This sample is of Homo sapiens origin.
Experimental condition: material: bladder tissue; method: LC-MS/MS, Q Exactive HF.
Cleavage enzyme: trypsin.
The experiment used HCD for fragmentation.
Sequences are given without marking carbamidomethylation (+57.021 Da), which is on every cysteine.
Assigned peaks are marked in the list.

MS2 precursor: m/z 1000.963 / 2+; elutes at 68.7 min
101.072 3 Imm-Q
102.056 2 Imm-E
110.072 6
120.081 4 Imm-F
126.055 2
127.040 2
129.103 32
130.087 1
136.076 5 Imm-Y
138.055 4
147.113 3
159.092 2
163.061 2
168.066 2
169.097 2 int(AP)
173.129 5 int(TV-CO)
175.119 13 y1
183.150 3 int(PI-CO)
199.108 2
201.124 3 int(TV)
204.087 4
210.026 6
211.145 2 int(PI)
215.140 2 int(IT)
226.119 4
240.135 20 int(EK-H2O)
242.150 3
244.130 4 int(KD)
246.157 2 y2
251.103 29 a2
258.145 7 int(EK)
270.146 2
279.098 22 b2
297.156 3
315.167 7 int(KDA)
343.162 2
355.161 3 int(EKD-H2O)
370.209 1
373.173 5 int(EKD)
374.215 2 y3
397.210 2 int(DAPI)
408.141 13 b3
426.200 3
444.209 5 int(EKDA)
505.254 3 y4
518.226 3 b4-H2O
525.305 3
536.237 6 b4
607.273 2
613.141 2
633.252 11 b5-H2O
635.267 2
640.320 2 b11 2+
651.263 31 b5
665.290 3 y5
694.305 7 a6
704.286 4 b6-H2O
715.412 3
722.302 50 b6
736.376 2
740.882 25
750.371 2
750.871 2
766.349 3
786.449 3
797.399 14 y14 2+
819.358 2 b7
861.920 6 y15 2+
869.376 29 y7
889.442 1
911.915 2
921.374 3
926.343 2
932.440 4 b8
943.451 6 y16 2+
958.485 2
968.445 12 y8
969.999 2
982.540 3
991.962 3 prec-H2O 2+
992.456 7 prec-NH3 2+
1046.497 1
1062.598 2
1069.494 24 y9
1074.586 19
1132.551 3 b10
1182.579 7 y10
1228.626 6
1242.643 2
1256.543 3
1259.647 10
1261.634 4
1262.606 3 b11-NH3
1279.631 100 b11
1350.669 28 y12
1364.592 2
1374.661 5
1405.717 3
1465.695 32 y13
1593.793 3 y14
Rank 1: DYEKDAPITVFGCMQAR (0.99)
Mods: only the fixed ones
Formula: C86H133N23O28S2
Theoretical neutral mass: 1999.9132 Da
Bonds covered: 16 of 16
Precursor neutral mass: 1999.911 Da